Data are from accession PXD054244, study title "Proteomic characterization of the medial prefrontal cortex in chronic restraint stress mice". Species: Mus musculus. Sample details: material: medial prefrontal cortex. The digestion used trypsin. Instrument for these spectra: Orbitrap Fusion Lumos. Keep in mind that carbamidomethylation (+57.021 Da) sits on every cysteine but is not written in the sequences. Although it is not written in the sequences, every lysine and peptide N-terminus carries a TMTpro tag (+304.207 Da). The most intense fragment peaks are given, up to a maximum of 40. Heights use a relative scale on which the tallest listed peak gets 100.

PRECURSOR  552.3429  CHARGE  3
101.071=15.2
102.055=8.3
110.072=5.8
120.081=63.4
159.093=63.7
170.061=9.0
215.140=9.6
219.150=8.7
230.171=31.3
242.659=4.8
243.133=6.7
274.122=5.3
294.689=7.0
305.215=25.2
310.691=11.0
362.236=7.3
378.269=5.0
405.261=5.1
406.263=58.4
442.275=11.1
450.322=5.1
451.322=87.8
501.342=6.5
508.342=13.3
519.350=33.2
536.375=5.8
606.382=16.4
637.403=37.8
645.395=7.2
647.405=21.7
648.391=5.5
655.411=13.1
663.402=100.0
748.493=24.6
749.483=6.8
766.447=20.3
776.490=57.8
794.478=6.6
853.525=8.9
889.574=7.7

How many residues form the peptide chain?
Number of residues: 9.

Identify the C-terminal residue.
Residue: lysine (K).

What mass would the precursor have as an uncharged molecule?
In daltons, 1654.007, from (m/z − 1.00728) × 3.

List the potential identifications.
TLSGLLEWK
Confidence: 99%

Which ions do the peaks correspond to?
102.06 = imm. E | 159.09 = imm. W | 215.14 = internal-LE-CO | 243.13 = internal-LE | 305.22 = intact tag | 310.69 = y2-NH3 2+ | 378.27 = a1 | 406.26 = b1 | 451.32 = y1 | 501.34 = b2-H2O | 519.35 = b2 | 606.38 = b3 | 637.40 = y2 | 645.40 = b4-H2O | 663.40 = b4 | 748.49 = a5 | 766.45 = y3 | 776.49 = b5 | 889.57 = b6

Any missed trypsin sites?
No.

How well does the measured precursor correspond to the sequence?
The m/z calculates to 552.3390, so the error is +7.1 ppm.

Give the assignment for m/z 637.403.
m/z: 637.403 | Ion: y2 | Description: the last 2 residues (WK), charge 1+